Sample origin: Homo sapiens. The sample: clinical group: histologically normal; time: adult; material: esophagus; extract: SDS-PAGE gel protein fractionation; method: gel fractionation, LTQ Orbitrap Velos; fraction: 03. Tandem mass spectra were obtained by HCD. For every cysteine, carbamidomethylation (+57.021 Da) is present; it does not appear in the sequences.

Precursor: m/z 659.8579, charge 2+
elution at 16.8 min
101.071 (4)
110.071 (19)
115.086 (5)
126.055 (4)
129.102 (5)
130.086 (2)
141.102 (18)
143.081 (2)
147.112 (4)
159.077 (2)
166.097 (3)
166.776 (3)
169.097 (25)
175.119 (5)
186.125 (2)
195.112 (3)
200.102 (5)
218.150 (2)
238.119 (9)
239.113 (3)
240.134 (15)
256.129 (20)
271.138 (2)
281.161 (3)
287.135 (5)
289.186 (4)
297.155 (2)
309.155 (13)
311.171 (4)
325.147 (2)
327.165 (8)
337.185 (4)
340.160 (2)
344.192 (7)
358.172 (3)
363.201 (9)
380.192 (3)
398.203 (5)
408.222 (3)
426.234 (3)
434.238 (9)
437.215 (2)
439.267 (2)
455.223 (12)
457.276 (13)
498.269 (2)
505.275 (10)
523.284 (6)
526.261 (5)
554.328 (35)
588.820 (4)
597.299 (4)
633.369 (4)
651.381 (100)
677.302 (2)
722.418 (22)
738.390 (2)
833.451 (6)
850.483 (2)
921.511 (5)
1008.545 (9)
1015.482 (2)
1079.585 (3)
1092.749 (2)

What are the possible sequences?
#1 AAPASAQAPPPAAAK (confidence 99%)

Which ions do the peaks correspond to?
imm(Q) at 101.071 | a2 at 115.086 | y1-H2O at 129.102 | y1-NH3 at 130.086 | int(AP-CO) at 141.102 | b2 at 143.081 | y1 at 147.112 | int(AS) at 159.077 | int(AP) at 169.097 | int(PP) at 195.112 | int(AQ) at 200.102 | y2 at 218.150 | int(PAS-H2O) at 238.119 | b3 at 240.134 | int(PAS) at 256.129 | int(AQA) at 271.138 | int(SAQ) at 287.135 | y3 at 289.186 | int(QAP) at 297.155 | b4 at 311.171 | int(APAS) at 327.165 | int(PPAA) at 337.185 | int(ASAQ) at 358.172 | int(APPP) at 363.201 | b5-H2O at 380.192 | b5 at 398.203 | int(PPAAA) at 408.222 | int(PPPAA) at 434.238 | int(PASAQ) at 455.223 | y5 at 457.276 | int(PPPAAA) at 505.275 | int(PASAQA) at 526.261 | y6 at 554.328 | y13 2+ at 588.820 | b7 at 597.299 | y7 at 651.381 | y8 at 722.418 | y9-NH3 at 833.451 | y9 at 850.483 | y10 at 921.511 | y11 at 1008.545 | y12 at 1079.585

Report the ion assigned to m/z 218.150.
m/z 218.150 is y2: the last 2 residues (AK), charge 1+.

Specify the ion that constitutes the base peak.
At m/z 651.381 the ion is y7, which denotes the last 7 residues (PPPAAAK), charge 1+.

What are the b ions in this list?
b2, b3, b4, b5 and b7.